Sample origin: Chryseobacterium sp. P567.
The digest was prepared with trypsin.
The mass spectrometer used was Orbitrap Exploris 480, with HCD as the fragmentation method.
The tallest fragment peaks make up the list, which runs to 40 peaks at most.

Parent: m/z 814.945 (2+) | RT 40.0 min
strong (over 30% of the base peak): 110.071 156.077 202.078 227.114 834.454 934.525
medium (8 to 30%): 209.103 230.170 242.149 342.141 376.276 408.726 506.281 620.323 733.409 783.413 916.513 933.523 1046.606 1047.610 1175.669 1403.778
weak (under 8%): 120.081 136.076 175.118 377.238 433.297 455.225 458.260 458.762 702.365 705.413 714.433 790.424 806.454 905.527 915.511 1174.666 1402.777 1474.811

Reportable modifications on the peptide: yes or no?
Yes. On the peptide: a TMT 6/10/11-plex tag on the N-terminus.

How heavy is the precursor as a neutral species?
By the relation M = (m/z − 1.00728) × 2, M is 1627.875 Da.

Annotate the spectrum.
156.077 y1
110.071 imm. H
834.454 b5
227.114 y2
934.525 b6 13C
230.170 intact tag
933.523 b6
620.323 b3
733.409 b4
1046.606 b7
342.141 y3
209.103 y2-H2O
242.149 int. LQ
506.281 b2
705.413 a4
915.511 b6-H2O
455.225 y4
1174.666 b8
377.238 b1
120.081 imm. F
905.527 a6
1402.777 b10

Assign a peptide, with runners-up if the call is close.
#1 [TMT6plex]-FENLTVLQLDAH: 99%

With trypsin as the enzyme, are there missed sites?
No missed sites.